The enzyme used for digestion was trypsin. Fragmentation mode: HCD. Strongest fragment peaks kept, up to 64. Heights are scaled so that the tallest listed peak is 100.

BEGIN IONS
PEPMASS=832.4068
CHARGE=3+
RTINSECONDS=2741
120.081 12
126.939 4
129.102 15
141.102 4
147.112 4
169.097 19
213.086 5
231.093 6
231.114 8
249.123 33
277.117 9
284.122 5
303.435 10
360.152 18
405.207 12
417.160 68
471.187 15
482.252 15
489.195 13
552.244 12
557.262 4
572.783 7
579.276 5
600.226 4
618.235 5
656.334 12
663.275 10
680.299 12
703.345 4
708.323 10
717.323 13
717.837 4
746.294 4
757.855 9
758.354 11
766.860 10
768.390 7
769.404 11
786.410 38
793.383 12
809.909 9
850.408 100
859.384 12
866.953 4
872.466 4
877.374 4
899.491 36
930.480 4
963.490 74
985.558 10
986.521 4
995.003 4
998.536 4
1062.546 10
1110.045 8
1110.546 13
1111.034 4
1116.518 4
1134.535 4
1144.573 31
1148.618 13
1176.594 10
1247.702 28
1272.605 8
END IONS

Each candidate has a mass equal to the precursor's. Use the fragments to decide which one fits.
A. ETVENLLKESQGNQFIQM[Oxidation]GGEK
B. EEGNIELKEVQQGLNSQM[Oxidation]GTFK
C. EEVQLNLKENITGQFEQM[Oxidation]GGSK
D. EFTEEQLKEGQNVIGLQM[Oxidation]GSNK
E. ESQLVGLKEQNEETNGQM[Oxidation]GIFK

The answer is D, EFTEEQLKEGQNVIGLQM[Oxidation]GSNK. Matched b and y ions: 2 for A, 1 for B, 2 for C, 18 for D and 3 for E.

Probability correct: 99%
Labelled peaks: y1 (147.112), y4 (405.207), y5 (552.244), y6 (680.299), y7 (793.383), y8 (850.408), y9 (963.490), y9^2+ (482.252), y10 (1062.546), y11 (1176.594), y15^2+ (809.909), y17^2+ (930.480), y18^2+ (995.003), y20^2+ (1110.045), b2 (277.117), b9 (1134.535), b12^2+ (717.323), b13^2+ (766.860), y1-18 (129.102), y6-17 (663.275), y8-64 (786.410), y9-64 (899.491), b3-18 (360.152), b4-18 (489.195), b5-18 (618.235), b6-18 (746.294), b7-18 (859.384), b9-18 (1116.518), b12-18^2+ (708.323), b13-18^2+ (757.855), b13-17^2+ (758.354), a2 (249.123), imm F (120.081), y20^2+ iso1 (1110.546)